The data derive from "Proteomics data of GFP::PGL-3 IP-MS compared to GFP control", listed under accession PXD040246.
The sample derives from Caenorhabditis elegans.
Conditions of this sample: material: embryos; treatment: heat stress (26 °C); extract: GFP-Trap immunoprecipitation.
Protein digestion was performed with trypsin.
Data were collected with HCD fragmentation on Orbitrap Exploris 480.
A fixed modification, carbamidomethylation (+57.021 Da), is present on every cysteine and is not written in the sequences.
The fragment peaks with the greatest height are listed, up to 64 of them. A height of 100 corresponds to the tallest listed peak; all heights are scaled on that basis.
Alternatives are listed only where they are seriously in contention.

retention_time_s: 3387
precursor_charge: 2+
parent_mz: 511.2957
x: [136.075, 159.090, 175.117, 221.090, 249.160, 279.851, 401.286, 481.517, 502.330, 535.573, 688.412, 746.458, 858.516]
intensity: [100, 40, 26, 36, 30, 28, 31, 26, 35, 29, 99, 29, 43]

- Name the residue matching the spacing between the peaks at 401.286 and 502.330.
  gap=101.044; residue=threonine (T); residue mass=101.048

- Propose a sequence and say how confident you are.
  YGLWTILR
Match probability: 99%

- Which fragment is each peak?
  136.075  immonium Y
159.090  immonium W
175.117  y1
221.090  b2
401.286  y3
502.330  y4
688.412  y5
858.516  y7

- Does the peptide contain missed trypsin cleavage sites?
  Zero missed sites.

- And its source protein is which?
  Beta-galactosidase (bgal-1, Q27526), residues 125 to 132.